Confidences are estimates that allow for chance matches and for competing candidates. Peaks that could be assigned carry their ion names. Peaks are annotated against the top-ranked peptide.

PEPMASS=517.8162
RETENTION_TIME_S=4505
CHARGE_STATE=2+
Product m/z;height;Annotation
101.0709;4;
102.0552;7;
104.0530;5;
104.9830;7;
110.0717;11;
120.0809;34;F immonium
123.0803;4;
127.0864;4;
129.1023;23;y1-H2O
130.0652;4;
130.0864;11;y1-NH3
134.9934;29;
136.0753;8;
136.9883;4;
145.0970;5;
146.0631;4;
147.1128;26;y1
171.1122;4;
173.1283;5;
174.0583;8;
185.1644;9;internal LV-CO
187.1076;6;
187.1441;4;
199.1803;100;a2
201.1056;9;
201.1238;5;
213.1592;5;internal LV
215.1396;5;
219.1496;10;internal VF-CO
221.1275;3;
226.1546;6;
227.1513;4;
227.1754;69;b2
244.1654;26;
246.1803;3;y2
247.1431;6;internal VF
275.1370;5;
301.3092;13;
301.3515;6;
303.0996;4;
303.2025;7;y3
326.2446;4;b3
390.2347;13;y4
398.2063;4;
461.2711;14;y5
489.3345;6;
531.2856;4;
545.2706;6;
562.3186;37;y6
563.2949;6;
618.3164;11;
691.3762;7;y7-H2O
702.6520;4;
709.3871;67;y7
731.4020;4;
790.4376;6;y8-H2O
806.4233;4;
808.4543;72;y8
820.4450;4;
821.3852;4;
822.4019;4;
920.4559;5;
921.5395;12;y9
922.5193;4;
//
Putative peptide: LLVFTASGVK (confidence 0.99)
Mods: none
Formula: C49H83N11O13
Mass error: +0.6 ppm
Source protein: Bifunctional polynucleotide phosphatase/kinase (Pnkp, Q9JLV6)
Protein positions: 152-161
Protein's organism: Mus musculus
Neutral mass: 1033.618 Da
Stretches of unproven order: none

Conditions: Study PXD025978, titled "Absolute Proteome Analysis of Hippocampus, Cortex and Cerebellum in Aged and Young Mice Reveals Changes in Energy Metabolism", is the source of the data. The sample was obtained from Mus musculus. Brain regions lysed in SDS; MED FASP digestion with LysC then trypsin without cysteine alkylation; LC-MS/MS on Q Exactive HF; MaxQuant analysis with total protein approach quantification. Conditions of this sample: strain: C57BL/10J; extract: SDS lysate, MED FASP LysC and trypsin digest. Proteins were digested with trypsin. Peptides were fragmented with HCD and the spectra were recorded on Q Exactive HF.